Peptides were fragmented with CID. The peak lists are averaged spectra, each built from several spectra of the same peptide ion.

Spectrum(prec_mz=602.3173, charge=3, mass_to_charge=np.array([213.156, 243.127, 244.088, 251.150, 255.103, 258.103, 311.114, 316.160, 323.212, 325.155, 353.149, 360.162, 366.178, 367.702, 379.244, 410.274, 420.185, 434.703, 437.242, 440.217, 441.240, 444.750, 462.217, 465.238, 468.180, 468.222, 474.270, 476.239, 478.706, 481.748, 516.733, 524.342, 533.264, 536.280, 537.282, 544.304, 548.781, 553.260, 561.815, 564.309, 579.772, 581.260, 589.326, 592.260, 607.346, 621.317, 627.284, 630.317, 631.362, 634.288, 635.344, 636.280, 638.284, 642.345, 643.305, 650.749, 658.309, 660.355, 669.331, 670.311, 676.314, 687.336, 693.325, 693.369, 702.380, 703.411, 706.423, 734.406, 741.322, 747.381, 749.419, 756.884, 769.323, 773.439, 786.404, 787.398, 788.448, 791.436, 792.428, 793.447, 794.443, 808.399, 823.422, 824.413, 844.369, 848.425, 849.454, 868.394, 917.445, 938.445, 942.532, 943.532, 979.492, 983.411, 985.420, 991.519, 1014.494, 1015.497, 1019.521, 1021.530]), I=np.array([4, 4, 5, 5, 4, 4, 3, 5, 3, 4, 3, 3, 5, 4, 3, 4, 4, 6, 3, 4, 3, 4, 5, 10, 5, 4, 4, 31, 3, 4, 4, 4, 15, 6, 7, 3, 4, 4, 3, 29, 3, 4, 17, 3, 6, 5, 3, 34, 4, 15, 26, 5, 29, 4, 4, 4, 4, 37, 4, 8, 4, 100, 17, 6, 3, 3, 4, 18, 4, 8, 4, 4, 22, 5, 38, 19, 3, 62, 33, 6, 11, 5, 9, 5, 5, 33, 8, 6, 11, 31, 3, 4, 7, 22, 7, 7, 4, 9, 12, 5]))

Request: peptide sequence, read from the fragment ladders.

The precursor ion (m/z 602.3173, charge 3+) has a neutral mass of 1803.930 Da.

y series, read from the C-terminus, starting from water plus a proton (19.018):
y? 462.217: +443.199 = a gap, not read here
y? 533.264: +71.047 = A
y? 630.317: +97.053 = P
y? 687.336: +57.019 = G
y? 786.404: +99.068 = V
y? 917.445: +131.041 = M
y? 1014.494: +97.049 = P
Delta (MH+ - last y): 790.44 = a gap, not read here

With a proton (1.007) as the starting point, the b ladder from the N-terminus reads:
b2 251.150: +250.143 = a gap that fits H + L/I (order open)
b3 366.178: +115.028 = D
b4 465.238: +99.060 = V
b5 564.309: +99.071 = V
b6 635.344: +71.035 = A
b7 734.406: +99.062 = V
b8 791.436: +57.030 = G
b10 1019.521: +228.085 = a gap that fits M + P, or N + N (order open)

That gives <gap 250.143>DVVAVGPMVGPA<gap 443.199>; these steps do not settle the rest.

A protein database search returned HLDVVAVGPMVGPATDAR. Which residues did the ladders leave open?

Gap 250.143 -> HL (250.143)
Gap 443.199 -> TDAR (443.213)
Whole peptide: calculated 1803.930 Da, measured 1803.930.

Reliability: 99%
Fragment matches: 251.150 b2; 366.178 b3; 367.702 b7^2; 437.242 a4; 444.750 b9^2; 462.217 y4; 465.238 b4; 533.264 y5; 564.309 b5; 607.346 a6; 621.317 y13^2; 630.317 y6; 635.344 b6; 669.331 y7-H2O; 670.311 y7-NH3; 687.336 y7; 706.423 a7; 734.406 b7; 773.439 b8-H2O; 786.404 y8; 787.398 y8 13C; 791.436 b8; 792.428 b8 13C; 917.445 y9; 991.519 a10; 1014.494 y10; 1019.521 b10